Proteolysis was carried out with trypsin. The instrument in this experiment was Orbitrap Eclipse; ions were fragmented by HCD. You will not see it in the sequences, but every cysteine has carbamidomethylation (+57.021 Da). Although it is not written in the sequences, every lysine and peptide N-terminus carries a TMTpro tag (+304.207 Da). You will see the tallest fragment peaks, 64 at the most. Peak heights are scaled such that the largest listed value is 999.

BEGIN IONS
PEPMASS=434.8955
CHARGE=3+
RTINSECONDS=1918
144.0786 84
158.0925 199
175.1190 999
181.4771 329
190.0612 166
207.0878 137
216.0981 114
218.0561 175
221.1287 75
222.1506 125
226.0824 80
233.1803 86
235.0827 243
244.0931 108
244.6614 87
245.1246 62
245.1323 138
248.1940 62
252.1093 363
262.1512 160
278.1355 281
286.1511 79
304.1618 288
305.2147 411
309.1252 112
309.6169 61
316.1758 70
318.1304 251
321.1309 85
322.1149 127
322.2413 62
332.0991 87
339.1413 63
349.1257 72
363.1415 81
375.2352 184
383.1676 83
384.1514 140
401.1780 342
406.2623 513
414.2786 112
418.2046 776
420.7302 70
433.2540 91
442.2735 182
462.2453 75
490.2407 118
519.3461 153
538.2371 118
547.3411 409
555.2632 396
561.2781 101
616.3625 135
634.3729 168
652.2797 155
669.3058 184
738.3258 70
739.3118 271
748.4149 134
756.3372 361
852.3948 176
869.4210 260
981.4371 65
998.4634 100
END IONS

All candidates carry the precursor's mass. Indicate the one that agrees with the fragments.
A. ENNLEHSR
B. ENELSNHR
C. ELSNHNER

C: ELSNHNER.

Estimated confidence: confident
Annotation: 158.09 y1-17, 175.12 y1, 216.10 internal NE-28, 226.08 internal NE-18, 244.09 internal NE, 252.11 internal NH, 278.14 y4^2+, 286.15 y2-18, 304.16 y2, 305.21 cleaved tag, 321.13 internal SNH-18, 339.14 internal SNH, 401.18 y3-17, 406.26 a1, 418.20 y3, 519.35 a2, 538.24 y4-17, 547.34 b2, 555.26 y4, 616.36 b3-18, 634.37 b3, 652.28 y5-17, 669.31 y5, 738.33 y6-18, 739.31 y6-17, 748.41 b4, 756.34 y6, 852.39 y7-17, 869.42 y7